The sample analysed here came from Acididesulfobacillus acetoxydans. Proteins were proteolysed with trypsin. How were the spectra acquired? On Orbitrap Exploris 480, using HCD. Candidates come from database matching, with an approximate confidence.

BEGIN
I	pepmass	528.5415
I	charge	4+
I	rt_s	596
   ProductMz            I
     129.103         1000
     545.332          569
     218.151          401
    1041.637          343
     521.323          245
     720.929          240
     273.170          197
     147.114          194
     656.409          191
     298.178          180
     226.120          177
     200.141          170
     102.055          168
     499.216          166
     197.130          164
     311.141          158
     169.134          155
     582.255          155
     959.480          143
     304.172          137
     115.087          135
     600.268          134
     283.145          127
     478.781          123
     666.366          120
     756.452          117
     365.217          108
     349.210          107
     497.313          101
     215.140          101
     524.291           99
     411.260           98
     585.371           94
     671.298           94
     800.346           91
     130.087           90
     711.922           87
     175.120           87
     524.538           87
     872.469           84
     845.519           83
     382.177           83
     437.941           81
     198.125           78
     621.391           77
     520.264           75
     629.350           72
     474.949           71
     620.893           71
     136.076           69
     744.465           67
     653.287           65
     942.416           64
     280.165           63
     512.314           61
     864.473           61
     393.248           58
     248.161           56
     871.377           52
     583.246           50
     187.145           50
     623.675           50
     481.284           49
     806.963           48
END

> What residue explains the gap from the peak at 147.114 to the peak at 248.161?
The distance between the peaks is 101.047, which fits the residue mass of threonine (T), 101.048.

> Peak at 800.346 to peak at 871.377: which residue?
Taking the difference yields 71.031, in agreement with alanine (A), residue mass 71.037.

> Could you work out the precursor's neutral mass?
2110.137 Da, i.e. (m/z − 1.00728) × 4.

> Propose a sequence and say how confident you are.
* PQGTDTAEAAKPVTAKPVTTK [almost certain]

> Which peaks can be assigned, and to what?
147.114 [y1] | 248.161 [y2] | 349.210 [y3] | 545.332 [y5] | 273.170 [y5++] | 744.465 [y7] | 845.519 [y8] | 1041.637 [y10] | 521.323 [y10++] | 585.371 [y11++] | 620.893 [y12++] | 656.409 [y13++] | 437.941 [y13+++] | 720.929 [y14++] | 756.452 [y15++] | 806.963 [y16++] | 864.473 [y17++] | 629.350 [y19+++] | 226.120 [b2] | 283.145 [b3] | 499.216 [b5] | 600.268 [b6] | 671.298 [b7] | 800.346 [b8] | 871.377 [b9] | 942.416 [b10] | 129.103 [y1-H2O] | 130.087 [y1-NH3] | 512.314 [y10-H2O++] | 711.922 [y14-H2O++] | 582.255 [b6-H2O] | 583.246 [b6-NH3] | 653.287 [b7-H2O] | 198.125 [a2] | 524.291 [prec-NH3++++] | 169.134 [int(PV-CO)] | 197.130 [int(PV)] | 200.141 [int(AK)] | 280.165 [int(PVT-H2O)] | 298.178 [int(PVT)] | 497.313 [int(PVTAK)] | 102.055 [immonium E] | 524.538 [prec-NH3++++ 13C] | 621.391 [y12++ 13C]

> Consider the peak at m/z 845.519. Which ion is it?
The ion observed at m/z 845.519 is y8. It represents the last 8 residues (TAKPVTTK), charge 1+.